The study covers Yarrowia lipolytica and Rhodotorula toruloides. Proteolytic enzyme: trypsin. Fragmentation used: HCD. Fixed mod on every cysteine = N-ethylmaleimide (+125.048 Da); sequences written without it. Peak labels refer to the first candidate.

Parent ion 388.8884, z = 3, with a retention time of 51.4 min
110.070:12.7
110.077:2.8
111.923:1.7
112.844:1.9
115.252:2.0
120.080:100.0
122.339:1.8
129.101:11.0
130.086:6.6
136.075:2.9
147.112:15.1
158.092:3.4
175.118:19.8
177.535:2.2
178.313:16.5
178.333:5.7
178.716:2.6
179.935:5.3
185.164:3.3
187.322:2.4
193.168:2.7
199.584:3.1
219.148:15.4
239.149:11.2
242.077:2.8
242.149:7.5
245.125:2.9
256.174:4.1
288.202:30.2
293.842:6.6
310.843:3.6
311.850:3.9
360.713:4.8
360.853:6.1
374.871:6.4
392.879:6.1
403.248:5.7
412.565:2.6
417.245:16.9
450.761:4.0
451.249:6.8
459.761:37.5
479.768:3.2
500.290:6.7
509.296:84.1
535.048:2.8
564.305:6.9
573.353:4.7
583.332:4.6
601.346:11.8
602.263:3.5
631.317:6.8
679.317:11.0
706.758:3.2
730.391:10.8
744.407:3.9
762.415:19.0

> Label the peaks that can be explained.
imm. F: 120.080
y1-NH3: 158.092
y1: 175.118
a2: 219.148
int(VR): 256.174
y2: 288.202
b3: 403.248
y3: 417.245
y7-H2O^2: 450.761
y7-NH3^2: 451.249
y7^2: 459.761
y8^2: 509.296
a5: 573.353
b5-H2O: 583.332
b5: 601.346
y6-H2O: 744.407
y6: 762.415

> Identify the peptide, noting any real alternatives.
FVRPTFELR
Posterior probability: 0.99
Other possibilities: none close

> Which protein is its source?
TauD/TfdA-like domain-containing protein (FGENESH: predicted gene_6.505, A0A0K3CGJ8, Rhodotorula toruloides), residues 364 to 372 (shared; other genes: 2).